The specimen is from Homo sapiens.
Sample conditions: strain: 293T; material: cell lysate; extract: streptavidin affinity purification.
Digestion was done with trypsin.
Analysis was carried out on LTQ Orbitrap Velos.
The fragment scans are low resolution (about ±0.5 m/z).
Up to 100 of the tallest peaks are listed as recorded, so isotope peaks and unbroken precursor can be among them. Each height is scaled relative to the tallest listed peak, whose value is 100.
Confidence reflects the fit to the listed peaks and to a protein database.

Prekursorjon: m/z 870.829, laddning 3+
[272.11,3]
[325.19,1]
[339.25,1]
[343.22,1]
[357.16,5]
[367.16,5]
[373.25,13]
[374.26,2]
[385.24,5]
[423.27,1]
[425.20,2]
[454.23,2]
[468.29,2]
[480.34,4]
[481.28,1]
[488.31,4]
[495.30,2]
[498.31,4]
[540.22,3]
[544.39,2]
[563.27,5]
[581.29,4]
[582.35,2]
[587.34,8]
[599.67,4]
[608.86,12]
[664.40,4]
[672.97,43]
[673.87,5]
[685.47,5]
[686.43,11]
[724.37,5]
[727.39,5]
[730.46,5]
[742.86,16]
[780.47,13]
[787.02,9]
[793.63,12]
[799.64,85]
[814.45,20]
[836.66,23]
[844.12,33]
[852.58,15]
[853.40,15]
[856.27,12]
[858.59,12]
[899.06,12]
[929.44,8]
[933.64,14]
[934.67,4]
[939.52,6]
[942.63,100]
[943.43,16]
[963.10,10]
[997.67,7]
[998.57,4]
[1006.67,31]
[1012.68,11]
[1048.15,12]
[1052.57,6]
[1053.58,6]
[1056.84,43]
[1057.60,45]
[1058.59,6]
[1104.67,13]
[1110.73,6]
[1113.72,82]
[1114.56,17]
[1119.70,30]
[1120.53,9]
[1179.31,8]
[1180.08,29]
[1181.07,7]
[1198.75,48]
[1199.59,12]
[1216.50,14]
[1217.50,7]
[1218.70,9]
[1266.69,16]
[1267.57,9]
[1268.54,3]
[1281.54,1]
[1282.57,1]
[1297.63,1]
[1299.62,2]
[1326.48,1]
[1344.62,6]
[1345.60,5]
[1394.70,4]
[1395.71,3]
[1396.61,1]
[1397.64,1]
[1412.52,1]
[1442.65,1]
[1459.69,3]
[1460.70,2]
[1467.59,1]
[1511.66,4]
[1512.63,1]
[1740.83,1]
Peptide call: TIGILTKPDLVDKGTEDKVVDVVR
Certainty: confident, 99%
Other contenders: none
Explained intensity: 70%
Bonds covered: 18 of 23
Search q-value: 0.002
Protein: Interferon-induced GTP-binding protein Mx1 (MX1, P20591)
Protein positions: 242-265
Precursor neutral mass: 2609.465 Da
Order not fixed by the main ion series: T1-I2, P8-D9, G14-E16
Interpreted peaks:
b3: 272.11
a4: 357.16
b4-H2O: 367.16
y3: 373.25
y3 13C: 374.26
b4: 385.24
b5-H2O: 480.34
b5-H2O 13C: 481.28
y4: 488.31
b5: 498.31
b6-H2O: 581.29
y5: 587.34
y11^2: 608.86
y12^2: 672.97
y6: 686.43
b7: 727.39
y13^2: 730.46
y20^3: 742.86
y22-H2O^3: 793.63
y22^3: 799.64
y7: 814.45
y15^2: 836.66
b17^2: 899.06
y8: 929.44
y17-H2O^2: 933.64
b9: 939.52
y17^2: 942.63
b18^2: 963.10
y18-H2O^2: 997.67
y18^2: 1006.67
b19^2: 1012.68
y19-H2O^2: 1048.15
b10: 1052.57
y19^2: 1056.84
y20-H2O^2: 1104.67
b21-H2O^2: 1110.73
y20^2: 1113.72
b21^2: 1119.70
y22^2: 1198.75
y11: 1216.50
y11 13C: 1217.50
b23^2: 1218.70
b12: 1266.69
b12 13C: 1267.57
y12: 1344.62
y12 13C: 1345.60
b13: 1394.70
b13 13C: 1395.71
y13: 1459.69
y13 13C: 1460.70